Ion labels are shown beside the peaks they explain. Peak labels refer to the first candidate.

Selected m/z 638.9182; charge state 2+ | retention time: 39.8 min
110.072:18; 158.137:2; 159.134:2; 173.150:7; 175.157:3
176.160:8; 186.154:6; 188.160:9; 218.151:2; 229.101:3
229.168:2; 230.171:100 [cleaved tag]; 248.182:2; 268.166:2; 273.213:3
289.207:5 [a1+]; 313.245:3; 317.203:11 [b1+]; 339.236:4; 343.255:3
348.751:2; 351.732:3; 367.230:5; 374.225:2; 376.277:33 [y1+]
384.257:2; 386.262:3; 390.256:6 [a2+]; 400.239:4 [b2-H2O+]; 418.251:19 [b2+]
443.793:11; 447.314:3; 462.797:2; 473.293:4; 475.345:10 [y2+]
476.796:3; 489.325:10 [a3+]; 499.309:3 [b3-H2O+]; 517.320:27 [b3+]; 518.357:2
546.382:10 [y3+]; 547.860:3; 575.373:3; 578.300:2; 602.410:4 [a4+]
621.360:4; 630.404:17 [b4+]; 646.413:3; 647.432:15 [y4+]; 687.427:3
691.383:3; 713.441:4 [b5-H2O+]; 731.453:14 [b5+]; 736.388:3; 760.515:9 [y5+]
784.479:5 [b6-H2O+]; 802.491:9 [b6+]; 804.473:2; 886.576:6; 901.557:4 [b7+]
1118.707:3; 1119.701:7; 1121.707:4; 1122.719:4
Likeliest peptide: (+229.16)-STVITAVK(+229.16) - 99%
Formula: C52[13C]8H107N11[15N]2O16
Intensity explained: 65%
Protein: Cullin-associated NEDD8-dissociated protein 2 (Cand2, Q6ZQ73)
Protein positions: 987-994
Species: Mus musculus
Order taken from the database: none

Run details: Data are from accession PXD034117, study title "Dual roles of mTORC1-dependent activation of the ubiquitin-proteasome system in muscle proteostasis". The sample under study is from Mus musculus. The sample was digested using trypsin. What were the spectra measured on? Q Exactive HF.